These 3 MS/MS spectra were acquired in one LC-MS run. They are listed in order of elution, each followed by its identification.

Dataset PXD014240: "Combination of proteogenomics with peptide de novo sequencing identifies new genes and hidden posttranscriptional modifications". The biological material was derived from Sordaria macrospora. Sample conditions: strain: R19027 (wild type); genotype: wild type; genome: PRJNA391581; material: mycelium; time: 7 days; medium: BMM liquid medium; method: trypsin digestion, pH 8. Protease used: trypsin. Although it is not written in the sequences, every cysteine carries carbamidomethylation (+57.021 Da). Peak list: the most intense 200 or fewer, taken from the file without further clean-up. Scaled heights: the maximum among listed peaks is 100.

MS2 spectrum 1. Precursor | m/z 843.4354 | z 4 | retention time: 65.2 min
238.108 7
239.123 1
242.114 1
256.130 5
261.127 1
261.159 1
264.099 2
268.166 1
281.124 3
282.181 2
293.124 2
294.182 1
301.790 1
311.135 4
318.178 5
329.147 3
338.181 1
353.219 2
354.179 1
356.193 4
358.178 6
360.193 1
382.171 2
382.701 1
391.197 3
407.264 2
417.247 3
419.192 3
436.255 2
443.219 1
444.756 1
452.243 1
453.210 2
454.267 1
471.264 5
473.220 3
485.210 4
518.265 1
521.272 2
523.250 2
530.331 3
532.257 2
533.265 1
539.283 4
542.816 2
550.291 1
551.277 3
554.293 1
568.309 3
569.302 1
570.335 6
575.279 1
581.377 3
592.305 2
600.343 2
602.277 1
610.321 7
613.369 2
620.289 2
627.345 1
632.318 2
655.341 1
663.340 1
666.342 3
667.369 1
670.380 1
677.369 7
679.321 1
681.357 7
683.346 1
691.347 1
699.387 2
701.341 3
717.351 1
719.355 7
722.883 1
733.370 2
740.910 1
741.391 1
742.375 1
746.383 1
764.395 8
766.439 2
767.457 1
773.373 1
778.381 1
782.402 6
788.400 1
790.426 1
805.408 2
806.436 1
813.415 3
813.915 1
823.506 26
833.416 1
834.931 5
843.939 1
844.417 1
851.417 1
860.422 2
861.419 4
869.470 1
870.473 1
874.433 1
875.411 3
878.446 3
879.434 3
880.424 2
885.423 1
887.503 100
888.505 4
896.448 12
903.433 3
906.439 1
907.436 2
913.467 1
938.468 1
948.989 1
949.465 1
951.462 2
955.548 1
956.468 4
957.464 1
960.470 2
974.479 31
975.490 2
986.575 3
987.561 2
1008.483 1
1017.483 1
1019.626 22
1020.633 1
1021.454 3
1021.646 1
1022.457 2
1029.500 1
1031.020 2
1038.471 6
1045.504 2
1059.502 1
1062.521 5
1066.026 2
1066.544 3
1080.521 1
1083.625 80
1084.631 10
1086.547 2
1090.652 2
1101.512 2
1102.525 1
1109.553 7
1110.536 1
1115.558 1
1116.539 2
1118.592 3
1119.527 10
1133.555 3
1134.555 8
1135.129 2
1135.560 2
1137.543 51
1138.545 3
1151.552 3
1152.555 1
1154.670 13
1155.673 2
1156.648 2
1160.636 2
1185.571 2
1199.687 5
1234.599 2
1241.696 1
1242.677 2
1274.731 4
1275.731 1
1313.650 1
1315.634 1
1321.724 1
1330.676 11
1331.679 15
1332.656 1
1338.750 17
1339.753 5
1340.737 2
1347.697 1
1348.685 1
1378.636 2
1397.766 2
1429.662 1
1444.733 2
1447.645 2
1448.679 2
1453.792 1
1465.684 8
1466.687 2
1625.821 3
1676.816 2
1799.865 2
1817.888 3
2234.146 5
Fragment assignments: {"261.159": "y2", "318.178": "y3", "417.247": "y4", "530.331": "y5", "677.369": "y6", "887.503": "y8", "986.575": "y9", "1083.625": "y10", "1154.670": "y11", "1241.696": "y12", "1338.750": "y13", "632.318": "b6", "719.355": "b7", "903.433": "b9", "974.479": "b10", "1137.543": "b11", "1234.599": "b12", "1378.636": "b14", "1465.684": "b15", "1817.888": "b19", "1347.697": "b28++", "613.369": "y6-CH4SO", "823.506": "y8-CH4SO", "1019.626": "y10-CH4SO", "1321.724": "y13-NH3", "701.341": "b7-H2O", "885.423": "b9-H2O", "443.219": "b9-H2O++", "956.468": "b10-H2O", "1119.527": "b11-H2O", "1799.865": "b19-H2O", "951.462": "b20-NH3++", "1008.483": "b21-NH3++", "1109.553": "a11", "242.114": "int. PGS", "256.130": "int. PSA", "261.127": "int. IM[Oxidation]", "268.166": "int. APV", "282.181": "int. PLA", "294.182": "int. PVP", "329.147": "int. PGSS", "353.219": "int. PLAA", "358.178": "int. PIM[Oxidation]", "360.193": "int. M[Oxidation]LV", "407.264": "int. PVPI", "419.192": "int. PSAY", "454.267": "int. PLAAT", "471.264": "int. PIM[Oxidation]L", "539.283": "int. PGSSPL", "568.309": "int. PLAATN", "570.335": "int. PIM[Oxidation]LV", "888.505": "y8 iso1", "957.464": "b10-H2O iso1", "975.490": "b10 iso1", "1020.633": "y10-CH4SO iso1", "1021.646": "y10-CH4SO iso2", "1084.631": "y10 iso1", "1138.545": "b11 iso1", "1155.673": "y11 iso1", "1339.753": "y13 iso1", "1466.687": "b15 iso1"}
Candidate: VKESTSSPSAYPGSSPLAATNPSAPVPIM[Oxidation]LVGNK
Estimated confidence: 99%
PTMs: oxidation on M29; Precursor mass error: -0.0 ppm; Stretches of unproven order: V1-S6, P8-S9, G13-S14, P16-A19, T20-N21, P27-I28, N33-K34

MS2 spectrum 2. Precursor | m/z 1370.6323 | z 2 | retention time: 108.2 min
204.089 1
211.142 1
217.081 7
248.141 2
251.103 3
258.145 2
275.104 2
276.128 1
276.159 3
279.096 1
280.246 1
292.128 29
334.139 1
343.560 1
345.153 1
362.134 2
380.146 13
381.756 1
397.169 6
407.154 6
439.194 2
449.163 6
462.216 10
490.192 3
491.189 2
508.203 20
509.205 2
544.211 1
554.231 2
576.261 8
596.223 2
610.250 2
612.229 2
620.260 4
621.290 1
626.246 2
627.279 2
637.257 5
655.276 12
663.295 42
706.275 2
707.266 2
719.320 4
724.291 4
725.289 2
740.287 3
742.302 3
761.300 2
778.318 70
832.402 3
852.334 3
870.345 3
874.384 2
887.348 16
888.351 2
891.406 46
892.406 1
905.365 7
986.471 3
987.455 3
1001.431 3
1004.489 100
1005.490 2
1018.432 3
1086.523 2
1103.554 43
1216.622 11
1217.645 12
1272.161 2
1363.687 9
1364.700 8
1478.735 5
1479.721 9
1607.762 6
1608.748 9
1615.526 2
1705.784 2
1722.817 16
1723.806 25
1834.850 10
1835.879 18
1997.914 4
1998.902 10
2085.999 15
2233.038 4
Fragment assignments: {"276.159": "y2", "462.216": "y4", "576.261": "y5", "663.295": "y6", "778.318": "y7", "891.406": "y8", "1004.489": "y9", "1103.554": "y10", "1216.622": "y11", "1363.687": "y12", "1478.735": "y13", "1607.762": "y14", "1722.817": "y15", "1835.879": "y16", "2085.999": "y18", "2233.038": "y19", "217.081": "b2", "380.146": "b3", "508.203": "b4", "655.276": "b5", "742.302": "b6", "905.365": "b7", "1018.432": "b8", "258.145": "y2-H2O", "761.300": "y7-NH3", "874.384": "y8-NH3", "986.471": "y9-H2O", "987.455": "y9-NH3", "1086.523": "y10-NH3", "1705.784": "y15-NH3", "362.134": "b3-H2O", "490.192": "b4-H2O", "637.257": "b5-H2O", "724.291": "b6-H2O", "887.348": "b7-H2O", "1001.431": "b8-NH3", "627.279": "a5", "251.103": "int. SY", "279.096": "int. DY", "292.128": "int. YQ", "407.154": "int. DYQ", "439.194": "int. YQF", "509.205": "b4 iso1", "725.289": "b6-H2O iso1", "888.351": "b7-H2O iso1", "892.406": "y8 iso1", "1005.490": "y9 iso1", "1364.700": "y12 iso1", "1723.806": "y15 iso1"}
Candidate: TDYQFSYIDEDFLVLIDSNGEEK
Estimated confidence: 99%
PTMs: none; Precursor mass error: +2.2 ppm; Stretches of unproven order: T1-D2, G20-E21, E22-K23

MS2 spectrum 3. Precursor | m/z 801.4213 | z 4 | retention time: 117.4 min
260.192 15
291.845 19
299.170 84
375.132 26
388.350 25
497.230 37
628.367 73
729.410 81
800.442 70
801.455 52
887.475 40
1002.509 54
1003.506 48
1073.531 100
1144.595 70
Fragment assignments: {"260.192": "y2", "628.367": "y6", "729.410": "y7", "887.475": "y9", "1002.509": "y10", "1073.531": "y11", "1144.595": "y12", "299.170": "b3", "497.230": "b5-H2O", "1003.506": "y10 iso1"}
Candidate: NALESVATSITSNFLAPLSAAAADSATGPDVLK
Estimated confidence: 90%
PTMs: none; Precursor mass error: +4.9 ppm; Stretches of unproven order: N1-L3, E4-A21, S25-A26, G28-V31, L32-K33